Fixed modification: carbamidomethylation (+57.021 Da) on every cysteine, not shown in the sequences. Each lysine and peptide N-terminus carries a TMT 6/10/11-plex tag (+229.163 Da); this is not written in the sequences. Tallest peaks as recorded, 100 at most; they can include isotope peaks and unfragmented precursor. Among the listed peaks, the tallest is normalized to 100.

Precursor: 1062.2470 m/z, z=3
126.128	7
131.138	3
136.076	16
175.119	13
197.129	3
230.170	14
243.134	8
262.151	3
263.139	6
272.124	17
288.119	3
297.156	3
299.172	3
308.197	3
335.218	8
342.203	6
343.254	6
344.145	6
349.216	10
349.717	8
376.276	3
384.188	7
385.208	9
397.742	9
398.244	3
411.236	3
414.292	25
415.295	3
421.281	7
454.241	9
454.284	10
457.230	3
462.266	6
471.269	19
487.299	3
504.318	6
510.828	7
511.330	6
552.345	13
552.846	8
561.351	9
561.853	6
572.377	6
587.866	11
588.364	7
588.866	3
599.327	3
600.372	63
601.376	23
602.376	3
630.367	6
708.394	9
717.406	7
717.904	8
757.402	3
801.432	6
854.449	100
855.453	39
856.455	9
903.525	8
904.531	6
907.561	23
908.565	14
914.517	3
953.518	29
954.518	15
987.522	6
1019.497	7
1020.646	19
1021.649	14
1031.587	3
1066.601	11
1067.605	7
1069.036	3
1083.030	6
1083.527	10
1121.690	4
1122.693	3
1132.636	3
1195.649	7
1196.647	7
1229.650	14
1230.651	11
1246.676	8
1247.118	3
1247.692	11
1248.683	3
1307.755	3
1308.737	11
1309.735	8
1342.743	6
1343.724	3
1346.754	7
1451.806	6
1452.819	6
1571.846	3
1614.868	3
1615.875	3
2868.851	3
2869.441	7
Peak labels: 175.12 y1 +R, 471.27 y5, 599.33 y6 +Q, 757.40 y8 +SA, 854.45 y9 +P, 953.52 y10 +V, 1066.60 y11 +L, 1195.65 y12 +E, 1308.74 y13 +L, 343.25 b1 +L, 414.29 b2 +A, 600.37 b3 +W, 907.56 b6 +PPL, 1020.65 b7 +L, 1121.69 b8 +T, 1307.76 b10 +AD, 1451.81 b12 +SG, 1614.87 b13 +Y, 454.24 y5-NH3, 572.38 a3, 197.13 int(VP), 243.13 int(LE), 263.14 int(YV), 288.12 int(TAD), 297.16 int(AQP), 308.20 int(PPL), 342.20 int(VLE), 384.19 int(PSAQ), 421.28 int(PPLL), 136.08 immonium Y, 230.17 cleaved tag, 126.13 tag reporter, 131.14 tag reporter, 415.30 b2 M+1, 601.38 b3 M+1, 602.38 b3 M+2, 855.45 y9 M+1, 856.46 y9 M+2, 908.57 b6 M+1, 954.52 y10 M+1, 1021.65 b7 M+1, 1067.61 y11 M+1, 1122.69 b8 M+1, 1196.65 y12 M+1, 1309.74 y13 M+1, 1452.82 b12 M+1, 1615.88 b13 M+1
Best match: LAWPPLLTADSGYYVLELVPSAQPGAAR (99%)
PTMs: only the fixed ones
Formula: C146[13C]4H231N34[15N]O41
Calculated monoisotopic mass: 3183.7171 Da
Error: +0.6 ppm
Backbone bonds with an ion: 18 of 27
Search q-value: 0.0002
Organism: Homo sapiens
Order taken from the database: P4-L6, A9-D10, S11-G12, Y14-V15, S21-A22, P24-A27

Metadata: This one is from Homo sapiens. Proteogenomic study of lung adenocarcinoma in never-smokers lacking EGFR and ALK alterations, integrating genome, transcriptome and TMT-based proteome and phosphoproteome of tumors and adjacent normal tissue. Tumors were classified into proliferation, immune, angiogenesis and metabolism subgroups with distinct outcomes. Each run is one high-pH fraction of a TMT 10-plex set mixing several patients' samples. Experimental condition: material: lung tissue; clinical group: never-smoker lung adenocarcinoma without EGFR or ALK alteration; extract: tryptic peptides, high-pH reversed-phase fraction, global proteome; fraction: 24. Enzymatic digestion was performed using trypsin. Instrument and fragmentation method: Q Exactive, HCD.